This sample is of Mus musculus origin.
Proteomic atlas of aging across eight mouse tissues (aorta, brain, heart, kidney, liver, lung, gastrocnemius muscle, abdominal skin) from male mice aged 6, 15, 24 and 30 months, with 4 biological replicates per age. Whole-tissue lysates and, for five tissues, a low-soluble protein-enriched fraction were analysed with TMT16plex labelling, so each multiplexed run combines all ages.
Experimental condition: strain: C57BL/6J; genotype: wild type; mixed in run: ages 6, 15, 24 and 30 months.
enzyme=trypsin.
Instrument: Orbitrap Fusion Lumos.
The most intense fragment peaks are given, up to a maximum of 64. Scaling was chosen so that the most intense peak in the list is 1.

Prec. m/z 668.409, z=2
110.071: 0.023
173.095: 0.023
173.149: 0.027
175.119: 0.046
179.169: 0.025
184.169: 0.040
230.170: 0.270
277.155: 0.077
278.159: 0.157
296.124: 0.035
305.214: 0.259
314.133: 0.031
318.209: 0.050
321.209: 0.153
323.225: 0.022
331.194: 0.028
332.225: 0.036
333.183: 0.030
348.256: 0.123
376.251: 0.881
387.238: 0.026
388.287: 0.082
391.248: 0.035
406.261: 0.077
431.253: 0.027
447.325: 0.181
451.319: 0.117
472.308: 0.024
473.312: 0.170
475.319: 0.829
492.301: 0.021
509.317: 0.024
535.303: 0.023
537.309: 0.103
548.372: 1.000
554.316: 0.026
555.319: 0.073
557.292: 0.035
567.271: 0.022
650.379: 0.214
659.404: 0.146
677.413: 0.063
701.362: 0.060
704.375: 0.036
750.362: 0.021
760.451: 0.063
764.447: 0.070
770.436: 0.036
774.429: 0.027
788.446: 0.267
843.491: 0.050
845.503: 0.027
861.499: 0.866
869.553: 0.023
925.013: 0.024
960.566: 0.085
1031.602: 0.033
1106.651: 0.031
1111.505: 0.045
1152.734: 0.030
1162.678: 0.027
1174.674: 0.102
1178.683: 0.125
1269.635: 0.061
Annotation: 451.319 is y1 +K(+304.21); 548.372 is y2 +P; 677.413 is y3 +E; 764.447 is y4 +S; 861.499 is y5 +P; 431.253 is y5++; 960.566 is y6 +V; 376.251 is b1 +(+304.21)-A; 475.319 is b2 +V; 659.404 is b4 +PS; 788.446 is b5 +E; 843.491 is y5-H2O; 770.436 is b5-H2O; 348.256 is a1; 447.325 is a2; 760.451 is a5; 296.124 is int PSE-H2O; 314.133 is int PSE; 305.214 is whole tag
Suggested sequence: (+304.21)-AVPSEPK(+304.21)
ID confidence: 99%
Next best: none
Modified residues: a TMTpro tag on the N-terminus and a TMTpro tag on K7 | Theoretical neutral mass: 1334.8055 Da | Explained intensity: 66% | Bond coverage: 6 of 6 | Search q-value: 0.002 | Source protein: Histone-lysine N-methyltransferase 2A (Kmt2a, P55200) | Position in protein: 1321-1327 | Order taken from the database: none